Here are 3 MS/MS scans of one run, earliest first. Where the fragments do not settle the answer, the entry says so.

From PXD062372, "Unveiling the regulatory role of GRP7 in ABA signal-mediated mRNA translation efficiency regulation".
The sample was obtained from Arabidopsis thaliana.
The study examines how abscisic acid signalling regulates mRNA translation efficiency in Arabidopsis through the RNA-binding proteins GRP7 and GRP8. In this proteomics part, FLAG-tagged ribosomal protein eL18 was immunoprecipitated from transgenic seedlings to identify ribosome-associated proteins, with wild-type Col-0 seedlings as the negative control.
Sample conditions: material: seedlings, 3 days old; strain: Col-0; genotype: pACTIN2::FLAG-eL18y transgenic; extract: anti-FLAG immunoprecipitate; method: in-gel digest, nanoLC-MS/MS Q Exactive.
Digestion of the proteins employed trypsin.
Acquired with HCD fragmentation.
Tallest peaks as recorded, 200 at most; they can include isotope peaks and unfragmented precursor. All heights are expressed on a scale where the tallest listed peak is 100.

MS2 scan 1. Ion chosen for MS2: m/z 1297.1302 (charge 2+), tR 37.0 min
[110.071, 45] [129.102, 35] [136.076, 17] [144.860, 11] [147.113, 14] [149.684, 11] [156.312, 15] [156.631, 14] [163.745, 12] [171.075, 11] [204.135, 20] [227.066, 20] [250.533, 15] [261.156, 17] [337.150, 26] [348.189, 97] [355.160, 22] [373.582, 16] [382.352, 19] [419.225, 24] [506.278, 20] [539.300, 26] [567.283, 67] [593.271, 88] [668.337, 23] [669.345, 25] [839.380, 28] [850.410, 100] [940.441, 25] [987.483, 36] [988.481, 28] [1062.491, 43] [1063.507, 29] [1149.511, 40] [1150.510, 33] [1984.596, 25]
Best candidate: STLAGHTGYVSTVAVSPDGSLC[+71.0371]ASGGK, 40%
Ion assignments: 147.113 (y1), 204.135 (y2), 261.156 (y3), 348.189 (y4), 419.225 (y5), 593.271 (y6), 850.410 (y9), 1062.491 (y11), 1149.511 (y12), 567.283 (b6), 668.337 (b7), 987.483 (b10), 129.102 (y1-H2O), 171.075 (b2-H2O), 110.071 (immonium H), 136.076 (immonium Y), 988.481 (b10 isotope), 1150.510 (y12 isotope)

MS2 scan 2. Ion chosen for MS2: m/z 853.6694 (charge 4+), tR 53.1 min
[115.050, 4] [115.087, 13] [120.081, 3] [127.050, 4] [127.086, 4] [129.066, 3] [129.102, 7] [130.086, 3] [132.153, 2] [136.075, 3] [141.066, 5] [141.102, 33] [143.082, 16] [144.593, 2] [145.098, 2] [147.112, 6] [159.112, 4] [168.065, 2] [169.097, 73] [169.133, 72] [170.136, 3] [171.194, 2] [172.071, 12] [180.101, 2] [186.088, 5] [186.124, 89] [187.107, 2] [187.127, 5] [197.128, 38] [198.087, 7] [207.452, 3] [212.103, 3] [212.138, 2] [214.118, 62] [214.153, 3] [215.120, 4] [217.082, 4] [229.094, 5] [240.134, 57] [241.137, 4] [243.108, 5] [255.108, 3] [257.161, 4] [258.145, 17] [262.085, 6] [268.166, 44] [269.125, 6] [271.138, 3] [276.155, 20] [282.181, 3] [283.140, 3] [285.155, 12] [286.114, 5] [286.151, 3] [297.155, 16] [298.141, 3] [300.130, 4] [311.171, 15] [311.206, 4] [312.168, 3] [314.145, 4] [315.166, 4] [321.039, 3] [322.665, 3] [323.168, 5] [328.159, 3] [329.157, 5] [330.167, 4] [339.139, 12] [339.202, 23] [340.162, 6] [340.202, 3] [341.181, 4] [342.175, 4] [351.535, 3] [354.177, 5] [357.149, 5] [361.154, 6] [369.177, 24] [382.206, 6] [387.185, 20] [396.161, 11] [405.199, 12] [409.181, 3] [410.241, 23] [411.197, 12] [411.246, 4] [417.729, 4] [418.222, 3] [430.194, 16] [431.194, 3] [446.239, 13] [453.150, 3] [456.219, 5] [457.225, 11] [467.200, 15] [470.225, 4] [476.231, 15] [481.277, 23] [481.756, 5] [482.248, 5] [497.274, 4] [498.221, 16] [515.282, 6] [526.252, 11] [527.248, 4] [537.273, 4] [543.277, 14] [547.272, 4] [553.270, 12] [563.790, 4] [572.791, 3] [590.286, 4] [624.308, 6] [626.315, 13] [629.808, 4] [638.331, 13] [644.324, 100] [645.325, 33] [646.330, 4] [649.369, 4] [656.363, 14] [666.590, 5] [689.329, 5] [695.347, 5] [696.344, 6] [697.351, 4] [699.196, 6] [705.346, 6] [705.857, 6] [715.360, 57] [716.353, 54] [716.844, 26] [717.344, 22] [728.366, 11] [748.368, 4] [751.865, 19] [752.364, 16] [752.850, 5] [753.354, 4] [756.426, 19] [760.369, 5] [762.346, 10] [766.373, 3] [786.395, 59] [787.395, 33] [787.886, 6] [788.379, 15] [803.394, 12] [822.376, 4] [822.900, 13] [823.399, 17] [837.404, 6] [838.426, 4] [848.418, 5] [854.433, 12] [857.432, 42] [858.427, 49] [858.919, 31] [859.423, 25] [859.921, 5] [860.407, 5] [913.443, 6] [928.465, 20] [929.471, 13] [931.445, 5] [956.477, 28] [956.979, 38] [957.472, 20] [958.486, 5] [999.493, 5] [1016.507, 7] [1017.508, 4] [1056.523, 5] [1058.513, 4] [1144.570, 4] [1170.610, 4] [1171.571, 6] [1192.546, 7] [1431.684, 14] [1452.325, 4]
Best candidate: no confident match

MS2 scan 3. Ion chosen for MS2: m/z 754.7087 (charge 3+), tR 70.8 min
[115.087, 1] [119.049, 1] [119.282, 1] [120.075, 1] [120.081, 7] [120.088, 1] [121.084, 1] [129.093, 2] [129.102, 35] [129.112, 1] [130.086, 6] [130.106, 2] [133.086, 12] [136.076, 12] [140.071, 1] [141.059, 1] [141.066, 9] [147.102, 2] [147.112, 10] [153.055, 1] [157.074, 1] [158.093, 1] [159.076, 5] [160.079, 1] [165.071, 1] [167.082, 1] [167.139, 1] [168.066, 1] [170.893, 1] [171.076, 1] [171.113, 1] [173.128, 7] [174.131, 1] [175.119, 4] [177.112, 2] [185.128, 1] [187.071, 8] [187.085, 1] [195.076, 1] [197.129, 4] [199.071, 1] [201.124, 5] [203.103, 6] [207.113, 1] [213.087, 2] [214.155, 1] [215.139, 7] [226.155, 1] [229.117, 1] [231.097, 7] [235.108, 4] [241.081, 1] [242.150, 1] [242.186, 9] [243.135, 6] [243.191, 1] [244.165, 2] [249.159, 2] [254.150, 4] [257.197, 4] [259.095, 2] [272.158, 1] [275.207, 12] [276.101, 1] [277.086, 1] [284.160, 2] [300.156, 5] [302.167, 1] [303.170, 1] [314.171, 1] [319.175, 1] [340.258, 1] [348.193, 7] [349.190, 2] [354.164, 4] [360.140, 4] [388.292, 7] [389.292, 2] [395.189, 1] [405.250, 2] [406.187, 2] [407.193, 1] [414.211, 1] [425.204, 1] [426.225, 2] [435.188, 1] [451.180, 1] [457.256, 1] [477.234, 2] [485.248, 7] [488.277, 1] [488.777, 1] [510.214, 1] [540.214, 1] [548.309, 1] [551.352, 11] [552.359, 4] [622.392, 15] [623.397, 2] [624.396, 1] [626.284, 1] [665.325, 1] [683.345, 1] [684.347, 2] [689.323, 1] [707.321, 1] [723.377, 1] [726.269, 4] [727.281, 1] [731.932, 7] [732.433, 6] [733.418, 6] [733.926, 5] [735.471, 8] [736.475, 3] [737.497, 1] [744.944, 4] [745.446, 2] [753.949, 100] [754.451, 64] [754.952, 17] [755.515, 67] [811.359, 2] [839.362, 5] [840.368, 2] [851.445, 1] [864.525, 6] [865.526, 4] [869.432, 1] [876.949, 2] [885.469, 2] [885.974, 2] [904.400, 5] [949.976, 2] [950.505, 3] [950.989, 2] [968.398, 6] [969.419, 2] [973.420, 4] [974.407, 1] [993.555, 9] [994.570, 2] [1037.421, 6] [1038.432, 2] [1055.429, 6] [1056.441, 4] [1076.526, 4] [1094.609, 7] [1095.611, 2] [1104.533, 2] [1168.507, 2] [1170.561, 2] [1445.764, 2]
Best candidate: ADLEM[+15.9949]QIESLTEELAYLKK, carrying a sodium ion in place of a proton (+21.982 Da) at an undetermined site, 90%
Source protein: Keratin, type I cytoskeletal 10 (KRT10, P13645)
Ion assignments: 147.112 (y1), 275.207 (y2), 388.292 (y3), 551.352 (y4), 622.392 (y5), 735.471 (y6), 864.525 (y7), 993.555 (y8), 1094.609 (y9), 187.071 (b2), 300.156 (b3), 451.180 (b4), 726.269 (b6), 839.362 (b7), 968.398 (b8), 1055.429 (b9), 1168.507 (b10), 129.102 (y1-H2O), 130.086 (y1-NH3), 257.197 (y2-H2O), 488.277 (y8-H2O++), 488.777 (y8-NH3++), 904.400 (b8-CH4SO), 1037.421 (b9-H2O), 159.076 (a2), 272.158 (a3), 811.359 (a7), 314.171 (int. ELA), 348.193 (int. LAY), 360.140 (int. TEE), 405.250 (int. YLK), 477.234 (int. ELAY), 136.076 (immonium Y), 130.106 (y1-H2O isotope), 160.079 (a2 isotope), 389.292 (y3 isotope), 552.359 (y4 isotope), 623.397 (y5 isotope), 624.396 (y5 2nd isotope), 736.475 (y6 isotope), 840.368 (b7 isotope), 865.526 (y7 isotope), 1038.432 (b9-H2O isotope), 1056.441 (b9 isotope), 1095.611 (y9 isotope)